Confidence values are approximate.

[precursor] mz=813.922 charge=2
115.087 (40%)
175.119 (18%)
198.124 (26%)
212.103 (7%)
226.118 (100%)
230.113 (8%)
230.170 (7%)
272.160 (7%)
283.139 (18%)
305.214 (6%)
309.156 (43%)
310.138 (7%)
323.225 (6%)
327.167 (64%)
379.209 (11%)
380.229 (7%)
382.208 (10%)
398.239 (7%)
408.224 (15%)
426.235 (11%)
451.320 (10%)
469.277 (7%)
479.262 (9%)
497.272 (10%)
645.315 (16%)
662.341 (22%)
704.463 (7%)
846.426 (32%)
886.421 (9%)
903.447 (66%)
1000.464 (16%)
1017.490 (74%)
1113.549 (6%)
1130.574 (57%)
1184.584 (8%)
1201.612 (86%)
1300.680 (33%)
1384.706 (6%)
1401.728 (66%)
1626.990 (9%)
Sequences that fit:
1. PQTVALNGPSPWGFR 99%
Elemental formula: C75H111N21O20 | Calculated monoisotopic mass: 1625.8314 Da | Explained intensity: 89% | Bonds covered: 10 of 14 | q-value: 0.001 | Organism: Python bivittatus
Peak annotations:
175.12  y1
198.12  a2
212.10  int(QT-H2O)
226.12  b2
230.11  int(QT)
272.16  int(TVA)
309.16  b3-H2O
310.14  b3-NH3
327.17  b3
379.21  y3
382.21  int(LNGP)
398.24  a4
408.22  b4-H2O
426.24  b4
469.28  a5
479.26  b5-H2O
497.27  b5
645.32  y5-NH3
662.34  y5
846.43  y7
886.42  y8-NH3
903.45  y8
1000.46  y9-NH3
1017.49  y9
1113.55  y10-NH3
1130.57  y10
1184.58  y11-NH3
1201.61  y11
1300.68  y12
1384.71  y13-NH3
1401.73  y13

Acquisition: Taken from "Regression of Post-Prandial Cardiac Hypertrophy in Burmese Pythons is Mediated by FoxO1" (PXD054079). The sample was taken from Python bivittatus. Conditions of this sample: material: heart ventricle tissue; mixed: pooled feeding timepoints (TMT multiplex). Enzymatic digestion was performed using trypsin. The mass spectrometer used for acquisition was Q Exactive HF-X. Processing: isotope clusters collapsed and converted to charge 1; other peaks left as measured.